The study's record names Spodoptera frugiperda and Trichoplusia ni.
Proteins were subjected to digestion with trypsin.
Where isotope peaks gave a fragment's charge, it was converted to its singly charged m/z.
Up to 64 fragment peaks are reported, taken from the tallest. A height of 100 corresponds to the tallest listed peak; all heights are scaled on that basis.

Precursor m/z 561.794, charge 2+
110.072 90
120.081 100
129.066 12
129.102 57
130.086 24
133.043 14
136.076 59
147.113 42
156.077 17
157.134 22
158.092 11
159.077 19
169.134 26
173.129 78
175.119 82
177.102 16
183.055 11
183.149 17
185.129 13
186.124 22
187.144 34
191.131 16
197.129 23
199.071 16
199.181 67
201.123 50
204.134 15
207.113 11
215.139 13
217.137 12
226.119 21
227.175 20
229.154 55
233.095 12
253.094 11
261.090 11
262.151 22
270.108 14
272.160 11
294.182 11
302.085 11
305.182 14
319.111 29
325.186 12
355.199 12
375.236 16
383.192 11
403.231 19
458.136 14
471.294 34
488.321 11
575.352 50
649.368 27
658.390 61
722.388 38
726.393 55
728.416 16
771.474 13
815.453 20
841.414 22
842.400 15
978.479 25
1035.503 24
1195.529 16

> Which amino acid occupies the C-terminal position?
It is arginine (R).

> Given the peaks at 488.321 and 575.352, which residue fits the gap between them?
The distance between the peaks is 87.031, which fits the residue mass of serine (S), 87.032.

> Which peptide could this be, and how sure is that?
1. ESAIM[Oxidation]SLISR 99%

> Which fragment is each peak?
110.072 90 none
120.081 100 none
129.066 12 none
129.102 57 none
130.086 24 none
133.043 14 none
136.076 59 none
147.113 42 none
156.077 17 none
157.134 22 none
158.092 11 y1-NH3
159.077 19 none
169.134 26 none
173.129 78 none
175.119 82 y1
177.102 16 none
183.055 11 none
183.149 17 none
185.129 13 none
186.124 22 none
187.144 34 none
191.131 16 none
197.129 23 none
199.071 16 b2-H2O
199.181 67 none
201.123 50 none
204.134 15 none
207.113 11 none
215.139 13 none
217.137 12 none
226.119 21 none
227.175 20 none
229.154 55 none
233.095 12 none
253.094 11 none
261.090 11 none
262.151 22 y2
270.108 14 b3-H2O
272.160 11 none
294.182 11 none
302.085 11 none
305.182 14 none
319.111 29 none
325.186 12 none
355.199 12 none
375.236 16 y3
383.192 11 b4-H2O
403.231 19 none
458.136 14 none
471.294 34 y4-NH3
488.321 11 y4
575.352 50 y5
649.368 27 none
658.390 61 y6-CH4SO
722.388 38 y6
726.393 55 none
728.416 16 none
771.474 13 y7-CH4SO
815.453 20 none
841.414 22 none
842.400 15 none
978.479 25 none
1035.503 24 none
1195.529 16 none

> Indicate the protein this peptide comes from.
Plexin-B (LOC118273041, A0A2H1V813, Spodoptera frugiperda), residues 1603 to 1612 (shared; other genes: 1).